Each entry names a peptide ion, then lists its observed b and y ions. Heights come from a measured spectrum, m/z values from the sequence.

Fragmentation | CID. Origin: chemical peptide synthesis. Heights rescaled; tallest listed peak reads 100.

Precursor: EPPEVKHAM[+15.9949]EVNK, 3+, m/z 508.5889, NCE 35
1035.493|0.5 b9+
972.493|0.2 y8+
888.457|3.8 b8+
844.398|3.0 y7+
817.420|2.1 b7+
707.339|6.6 y6+
697.858|5.2 y12++
689.327|44.5 b12++
680.361|35.6 b6+
649.332|100.0 y11++
636.302|12.3 y5+
632.306|5.9 b11++
600.806|7.1 y10++
552.266|3.1 b5+
536.284|45.3 y9++
518.250|2.6 b9++
489.267|25.5 y4+
486.750|84.8 y8++
444.732|6.5 b8++
422.703|21.5 y7++
409.214|5.7 b7++
360.224|7.7 y3+
354.173|21.4 y6++
340.684|0.8 b6++
324.155|1.6 b3+
318.655|4.0 y5++
261.156|4.4 y2+
245.137|2.5 y4++
227.103|15.6 b2+
147.113|4.9 y1+

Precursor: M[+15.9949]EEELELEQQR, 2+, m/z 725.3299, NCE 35
1302.617|2.7 y10+
1275.541|16.5 b10+
1173.575|29.6 y9+
1147.482|22.2 b9+
1044.532|41.1 y8+
1019.424|49.6 b8+
915.489|54.0 y7+
890.381|53.2 b7+
802.405|96.1 y6+
777.297|42.7 b6+
673.363|90.4 y5+
651.812|1.1 y10++
648.255|40.8 b5+
587.291|2.8 y9++
560.279|100.0 y4+
535.170|31.4 b4+
522.770|1.0 y8++
458.248|0.6 y7++
431.236|62.6 y3+
406.128|21.6 b3+
337.185|0.1 y5++
303.178|15.7 y2+
277.085|12.6 b2+

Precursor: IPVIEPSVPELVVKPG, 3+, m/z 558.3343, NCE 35
1372.809|5.4 b13+
1273.740|4.7 b12+
1174.672|1.8 b11+
1061.588|2.9 b10+
932.545|1.2 b9+
838.503|5.3 y8+
835.492|27.8 b8+
799.482|6.9 b15++
780.456|2.4 y15++
750.955|100.0 b14++
741.451|6.4 y7+
736.424|8.6 b7+
682.395|1.8 y13++
649.392|3.0 b6+
612.408|5.0 y6+
552.339|11.5 b5+
512.805|12.1 y10++
499.324|16.3 y5+
469.289|17.4 y9++
423.297|6.5 b4+
419.755|71.8 y8++
400.255|12.1 y4+
371.229|3.1 y7++
310.213|4.0 b3+
306.708|1.2 y6++
301.187|7.2 y3+
250.166|1.8 y5++
211.144|3.8 b2+
173.092|14.6 y2+

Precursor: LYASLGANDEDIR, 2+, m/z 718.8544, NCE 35
1323.618|0.2 y12+
1262.590|3.6 b12+
1160.554|16.7 y11+
1149.506|10.7 b11+
1089.517|20.1 y10+
1034.479|3.0 b10+
1002.485|17.2 y9+
905.436|3.0 b9+
889.401|100.0 y8+
832.380|20.8 y7+
790.409|2.3 b8+
761.342|21.3 y6+
676.366|9.1 b7+
662.312|4.0 y12++
647.299|6.8 y5+
605.329|7.0 b6+
580.781|13.9 y11++
548.308|20.1 b5+
545.262|3.0 y10++
532.273|6.4 y4+
501.746|2.4 y9++
445.204|0.2 y8++
435.224|6.0 b4+
416.693|0.8 y7++
403.230|4.5 y3+
381.175|0.3 y6++
348.192|5.1 b3+
288.203|11.6 y2+
277.155|9.1 b2+

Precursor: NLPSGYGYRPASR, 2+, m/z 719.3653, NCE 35
1263.612|13.5 b12+
1210.596|11.6 y11+
1176.580|1.4 b11+
1113.544|2.4 y10+
1026.512|0.6 y9+
1008.490|29.2 b9+
969.490|0.8 y8+
852.389|2.8 b8+
806.427|5.5 y7+
749.405|2.0 y6+
689.325|13.5 b7+
662.344|14.0 y12++
632.309|2.2 b12++
632.304|2.2 b6+
605.802|100.0 y11++
588.793|6.1 b11++
586.342|4.2 y5+
557.275|1.0 y10++
513.759|2.8 y9++
485.249|2.2 y8++
469.241|0.2 b5+
430.241|28.1 y4+
412.219|1.9 b4+
375.206|0.5 y6++
333.188|0.7 y3+
325.187|2.3 b3+
262.151|1.6 y2+
228.134|1.5 b2+

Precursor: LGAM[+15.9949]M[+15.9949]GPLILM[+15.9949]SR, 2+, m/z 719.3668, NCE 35
1324.642|0.3 y12+
1267.621|0.3 y11+
1263.615|2.1 b12+
1196.584|1.9 y10+
1176.583|7.5 b11+
1049.548|27.0 y9+
1029.547|18.7 b10+
916.463|46.8 b9+
902.513|57.8 y8+
845.491|40.3 y7+
803.379|16.8 b8+
748.439|1.7 y6+
690.295|5.6 b7+
662.825|12.3 y12++
635.354|36.6 y5+
634.314|19.6 y11++
598.795|29.4 y10++
593.242|7.0 b6+
536.221|8.2 b5+
525.278|2.8 y9++
522.270|100.0 y4+
423.249|2.9 y7++
409.186|28.3 y3+
389.185|8.9 b4+
262.151|9.1 y2+
242.150|2.2 b3+

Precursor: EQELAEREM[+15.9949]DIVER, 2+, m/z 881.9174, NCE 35
1588.716|8.7 b13+
1505.726|0.1 y12+
1459.673|3.0 b12+
1376.684|0.2 y11+
1360.605|3.4 b11+
1263.600|0.2 y10+
1247.521|54.6 b10+
1192.563|0.2 y9+
1132.494|2.4 b9+
1063.520|2.3 y8+
985.458|5.8 b8+
907.419|3.2 y7+
856.416|4.5 b7+
817.396|30.3 y13++
778.376|5.0 y6+
753.367|4.5 y12++
730.340|1.1 b12++
700.315|2.0 b6+
688.846|14.1 y11++
680.806|1.8 b11++
632.304|1.8 y10++
631.341|3.2 y5+
624.264|0.5 b10++
571.272|0.7 b5+
532.264|8.2 y8++
516.314|100.0 y4+
500.235|5.5 b4+
493.233|0.1 b8++
454.213|0.5 y7++
428.712|0.3 b7++
403.230|1.8 y3+
387.151|1.6 b3+
304.162|1.2 y2+
258.108|0.2 b2+

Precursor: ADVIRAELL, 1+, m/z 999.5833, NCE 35
928.546|0.4 y8+
868.489|8.0 b8+
813.519|100.0 y7+
755.405|16.5 b7+
714.451|1.4 y6+
626.362|2.2 b6+
601.367|1.5 y5+
555.325|5.4 b5+
445.266|0.1 y4+
399.224|0.7 b4+
374.229|0.1 y3+
286.140|0.5 b3+